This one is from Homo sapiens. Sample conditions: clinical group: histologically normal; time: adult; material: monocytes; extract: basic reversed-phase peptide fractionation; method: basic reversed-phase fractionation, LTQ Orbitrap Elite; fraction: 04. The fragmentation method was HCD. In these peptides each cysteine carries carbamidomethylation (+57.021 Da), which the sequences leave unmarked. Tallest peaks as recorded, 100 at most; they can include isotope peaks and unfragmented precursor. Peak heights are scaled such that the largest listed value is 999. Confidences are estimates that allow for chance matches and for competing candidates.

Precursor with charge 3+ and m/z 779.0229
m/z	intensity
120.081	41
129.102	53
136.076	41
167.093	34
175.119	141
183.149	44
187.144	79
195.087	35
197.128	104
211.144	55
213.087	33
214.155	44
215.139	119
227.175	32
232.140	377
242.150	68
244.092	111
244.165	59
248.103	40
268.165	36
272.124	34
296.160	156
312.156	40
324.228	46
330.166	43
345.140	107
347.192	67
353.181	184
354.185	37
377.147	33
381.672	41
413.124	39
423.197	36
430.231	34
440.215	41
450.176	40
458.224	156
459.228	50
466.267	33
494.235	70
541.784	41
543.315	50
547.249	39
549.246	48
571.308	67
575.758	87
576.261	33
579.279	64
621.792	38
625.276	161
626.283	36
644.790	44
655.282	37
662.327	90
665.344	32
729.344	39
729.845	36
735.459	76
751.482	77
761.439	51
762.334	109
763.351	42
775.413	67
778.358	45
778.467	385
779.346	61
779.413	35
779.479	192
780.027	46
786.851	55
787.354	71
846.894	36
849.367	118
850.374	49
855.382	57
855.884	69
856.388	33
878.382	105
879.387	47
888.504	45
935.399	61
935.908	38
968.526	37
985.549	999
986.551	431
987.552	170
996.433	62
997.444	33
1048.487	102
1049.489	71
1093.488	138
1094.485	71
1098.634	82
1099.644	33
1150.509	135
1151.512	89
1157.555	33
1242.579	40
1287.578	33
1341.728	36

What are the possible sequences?
[-17.0265]-QIAGLCHDLGHGPFSHMFDGR
ID confidence: confident

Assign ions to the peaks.
120.081 immonium F, 167.093 internal-GH-CO, 175.119 y1, 195.087 internal-GH, 197.128 a2, 232.140 y2, 242.150 internal-IAG, 268.165 a3, 296.160 b3, 353.181 b4, 354.185 b4 M+1, 381.672 y6++, 413.124 internal-CHD, 423.197 internal-HDLG, 466.267 b5, 494.235 y4, 547.249 y9++, 575.758 y10++, 576.261 y10++ M+1, 621.792 b12++, 625.276 y5, 626.283 y5 M+1, 729.344 y13++, 729.845 y13++ M+1, 762.334 y6, 763.351 b7, 786.851 y14++, 787.354 y14++ M+1, 846.894 b16-H2O++, 849.367 y7, 850.374 y7 M+1, 855.382 y15++, 855.884 y15++ M+1, 856.388 y15++ M+2, 878.382 b8, 879.387 b8 M+1, 935.399 y16++, 935.908 y16++ M+1, 996.433 y8, 997.444 y8 M+1, 1048.487 b10, 1049.489 b10 M+1, 1093.488 y9, 1094.485 y9 M+1, 1150.509 y10, 1151.512 y10 M+1, 1242.579 b12, 1287.578 y11